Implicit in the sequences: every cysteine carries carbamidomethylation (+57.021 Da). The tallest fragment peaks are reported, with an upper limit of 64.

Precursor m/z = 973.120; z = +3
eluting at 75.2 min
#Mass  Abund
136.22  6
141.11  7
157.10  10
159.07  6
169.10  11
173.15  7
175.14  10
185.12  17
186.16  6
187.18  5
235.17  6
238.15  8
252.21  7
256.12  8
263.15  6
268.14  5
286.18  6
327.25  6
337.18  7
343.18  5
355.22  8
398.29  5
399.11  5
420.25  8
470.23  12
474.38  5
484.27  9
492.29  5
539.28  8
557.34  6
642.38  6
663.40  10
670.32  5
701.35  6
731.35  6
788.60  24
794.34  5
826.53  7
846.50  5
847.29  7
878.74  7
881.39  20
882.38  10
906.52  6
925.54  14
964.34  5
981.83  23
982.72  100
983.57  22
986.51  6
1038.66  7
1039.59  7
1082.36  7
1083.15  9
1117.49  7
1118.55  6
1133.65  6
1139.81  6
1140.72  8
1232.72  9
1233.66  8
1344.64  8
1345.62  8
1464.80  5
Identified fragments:
| m/z | ion |
|---|---|
| 157.10 | y1-H2O or a2 |
| 159.07 | imm W |
| 175.14 | y1 |
| 185.12 | b2 |
| 268.14 | b3-H2O |
| 286.18 | b3 |
| 355.22 | a4 |
| 420.25 | y4 |
| 663.40 | y6 |
| 794.34 | y7 |
| 846.50 | y15++ |
| 881.39 | y8 |
| 882.38 | y8 isotope |
| 981.83 | y18++ |
| 1038.66 | y19++ |
| 1117.49 | y10 |
| 1118.55 | y10 isotope |
| 1232.72 | y23++ or y11 |
| 1344.64 | y12-NH3 |
| 1345.62 | y12-NH3 isotope |
Matches:
1. LATPASVDSIPSSAMQEDHVSMGWSSAR (prob. 99%)
Modified residues: none; Elemental formula: C122H193N35O44S2; Cleavages seen: 11 of 27; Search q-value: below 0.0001; Protein match: Histidine ammonia-lyase (hutH, A0QRN7); Observed mass: 2916.338 Da

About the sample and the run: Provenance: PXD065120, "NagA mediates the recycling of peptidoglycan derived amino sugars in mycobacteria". Species sampled: Mycolicibacterium smegmatis. Recorded for this sample: material: whole cells; medium: Middlebrook 7H9; time: mid-exponential phase (OD600 0.8); genotype: wild type. The peptides come from proteins digested with trypsin. For these measurements the instrument was Orbitrap Fusion. Fragment masses are of low resolution, good to about 0.5 m/z.